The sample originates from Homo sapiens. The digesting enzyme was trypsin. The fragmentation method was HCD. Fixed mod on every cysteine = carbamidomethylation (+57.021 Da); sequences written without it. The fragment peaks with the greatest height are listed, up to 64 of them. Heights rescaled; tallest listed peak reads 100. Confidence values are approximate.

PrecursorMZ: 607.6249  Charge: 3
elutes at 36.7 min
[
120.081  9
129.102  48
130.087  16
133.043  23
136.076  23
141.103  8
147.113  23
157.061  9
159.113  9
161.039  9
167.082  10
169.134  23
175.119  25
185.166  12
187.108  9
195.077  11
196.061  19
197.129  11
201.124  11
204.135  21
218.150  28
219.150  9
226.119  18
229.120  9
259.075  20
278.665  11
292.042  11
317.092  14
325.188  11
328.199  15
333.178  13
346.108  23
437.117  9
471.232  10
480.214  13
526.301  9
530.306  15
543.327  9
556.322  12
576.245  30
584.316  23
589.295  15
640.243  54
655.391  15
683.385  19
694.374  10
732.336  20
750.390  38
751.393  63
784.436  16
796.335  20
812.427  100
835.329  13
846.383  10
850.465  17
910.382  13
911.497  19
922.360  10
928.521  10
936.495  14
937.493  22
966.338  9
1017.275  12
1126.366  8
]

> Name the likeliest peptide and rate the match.
AQDRIVEVNGVCM[Oxidation]EGK (confident, 99%)

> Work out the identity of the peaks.
y1-18 129.102; y1-17 130.087; imm(C(cam)) 133.043; y1 147.113; y2-17 187.108; y2 204.135; y3 333.178; int. CM[Oxidation]E 437.117; b4 471.232; y4 480.214; a5 556.322; y5-64 576.245; b5 584.316; y5 640.243; a6 655.391; b6 683.385; y7-64 732.336; a7 784.436; y7 796.335; b7 812.427; y8-64 846.383; y8 910.382; b8 911.497

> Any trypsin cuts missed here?
No cut occurred after R4, so the count is 1.